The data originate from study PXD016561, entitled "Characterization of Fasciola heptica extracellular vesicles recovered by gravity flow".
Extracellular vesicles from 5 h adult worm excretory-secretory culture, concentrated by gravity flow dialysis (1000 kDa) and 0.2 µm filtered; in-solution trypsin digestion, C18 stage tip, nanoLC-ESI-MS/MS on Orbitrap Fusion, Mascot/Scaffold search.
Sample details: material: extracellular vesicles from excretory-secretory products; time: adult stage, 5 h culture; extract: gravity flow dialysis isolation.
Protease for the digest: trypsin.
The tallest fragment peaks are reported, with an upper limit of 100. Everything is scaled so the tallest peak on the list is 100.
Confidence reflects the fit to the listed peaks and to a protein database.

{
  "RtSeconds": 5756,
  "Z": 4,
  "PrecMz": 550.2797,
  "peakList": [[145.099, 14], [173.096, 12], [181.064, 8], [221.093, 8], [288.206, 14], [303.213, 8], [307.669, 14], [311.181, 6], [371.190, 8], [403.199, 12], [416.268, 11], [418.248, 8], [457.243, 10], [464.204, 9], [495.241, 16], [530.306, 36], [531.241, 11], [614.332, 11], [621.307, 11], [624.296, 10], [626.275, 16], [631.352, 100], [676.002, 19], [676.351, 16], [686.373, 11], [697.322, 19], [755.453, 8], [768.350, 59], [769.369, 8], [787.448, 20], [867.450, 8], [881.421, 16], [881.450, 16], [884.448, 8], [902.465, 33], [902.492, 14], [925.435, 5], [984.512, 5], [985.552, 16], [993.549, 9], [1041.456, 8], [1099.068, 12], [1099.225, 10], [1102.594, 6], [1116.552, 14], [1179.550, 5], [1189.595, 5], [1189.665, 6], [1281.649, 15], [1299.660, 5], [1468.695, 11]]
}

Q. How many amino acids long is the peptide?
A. Number of residues: 20.

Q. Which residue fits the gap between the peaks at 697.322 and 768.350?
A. Taking the difference yields 71.028, in agreement with alanine (A), residue mass 71.037.

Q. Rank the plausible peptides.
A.
#1 THQQMAALQSTVDGVTNQLR | confident

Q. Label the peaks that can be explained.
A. y2 = 288.206, y3 = 416.268, y4 = 530.306, y5 = 631.352, y7 = 787.448, y8 = 902.465, y10 = 1102.594, b4 = 495.241, b5 = 626.275, b6 = 697.322, b7 = 768.350, b8 = 881.421, b14 = 1468.695, y5-NH3 = 614.332, y5-NH3++ = 307.669, y8-H2O = 884.448, y9-NH3 = 984.512, y12-H2O = 1299.660, b11-H2O = 1179.550, internal TNQL = 457.243

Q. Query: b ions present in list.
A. b4, b5, b6, b7, b8 and b14.

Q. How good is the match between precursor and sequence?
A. By calculation the m/z is 550.2800, which means an error of -0.6 ppm.

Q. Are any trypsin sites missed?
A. No site was missed.